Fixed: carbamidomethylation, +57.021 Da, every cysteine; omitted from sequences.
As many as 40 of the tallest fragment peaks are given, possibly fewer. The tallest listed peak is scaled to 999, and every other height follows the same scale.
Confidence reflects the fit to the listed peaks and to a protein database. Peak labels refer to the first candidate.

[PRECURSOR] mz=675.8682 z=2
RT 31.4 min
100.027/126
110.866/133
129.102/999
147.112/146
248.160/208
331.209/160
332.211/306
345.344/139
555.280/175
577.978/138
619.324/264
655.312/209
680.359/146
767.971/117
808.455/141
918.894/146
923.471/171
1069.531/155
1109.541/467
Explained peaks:
mz,ion
147.112,y1 +K
248.160,y2 +T
680.359,y6
808.455,y7 +K
923.471,y8 +D
1109.541,y10 +DA
555.280,y10 2+
619.324,y11 2+ +K
129.102,y1-H2O
First choice: LKDADKFGEVTK
Confidence in the match: 0.99
Modifications: none
Calculated mass: 1349.7191 Da
Error: +2.0 ppm
Cleavages seen: 7 of 11
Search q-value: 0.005
Organism: Bacillus atrophaeus

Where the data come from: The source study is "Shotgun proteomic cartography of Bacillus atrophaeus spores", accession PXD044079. Origin (species): Bacillus atrophaeus ATCC 9372. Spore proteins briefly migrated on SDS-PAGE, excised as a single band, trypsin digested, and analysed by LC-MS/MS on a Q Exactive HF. The sample: strain: ATCC 9372; material: spores; extract: SDS-PAGE single band, trypsin digest. Protease for the digest: trypsin. Note that the instrument was Q Exactive HF.